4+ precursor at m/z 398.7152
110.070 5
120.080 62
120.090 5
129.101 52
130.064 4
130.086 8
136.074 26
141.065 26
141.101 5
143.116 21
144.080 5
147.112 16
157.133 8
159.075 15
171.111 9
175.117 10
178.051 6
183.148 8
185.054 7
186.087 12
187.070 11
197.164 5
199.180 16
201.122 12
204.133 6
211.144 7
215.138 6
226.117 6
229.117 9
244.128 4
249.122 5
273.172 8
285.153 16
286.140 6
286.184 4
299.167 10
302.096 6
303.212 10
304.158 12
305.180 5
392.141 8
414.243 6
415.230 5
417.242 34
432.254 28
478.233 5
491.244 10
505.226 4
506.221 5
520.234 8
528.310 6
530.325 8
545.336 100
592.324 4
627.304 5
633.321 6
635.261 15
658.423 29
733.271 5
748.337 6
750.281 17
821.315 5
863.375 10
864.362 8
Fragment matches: imm(F) at 120.080 | y1-H2O at 129.101 | y1-NH3 at 130.086 | y1 at 147.112 | a2 at 159.075 | b2 at 187.070 | y4(2+) at 273.172 | y2-NH3 at 286.184 | b3 at 302.096 | y2 at 303.212 | internal-FED at 392.141 | y3-H2O at 414.243 | y3-NH3 at 415.230 | y3 at 432.254 | internal-FEDL at 505.226 | internal-DDKF at 506.221 | internal-DKFE at 520.234 | y4-NH3 at 528.310 | y4 at 545.336 | y5 at 658.423
Best candidate: ADDKFEDLILERK (99%)
Modified residues: none
Calculated monoisotopic mass: 1590.8253 Da
Mass error: +4.0 ppm
Cleavages seen: 7 of 12
Neutral mass: 1590.832 Da
Stretches of unproven order: A1-D2, K4-L8

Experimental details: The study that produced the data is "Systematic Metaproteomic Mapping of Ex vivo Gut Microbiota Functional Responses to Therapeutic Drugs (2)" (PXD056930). Digestion of the proteins employed trypsin. Acquired on Orbitrap Exploris 480 with HCD.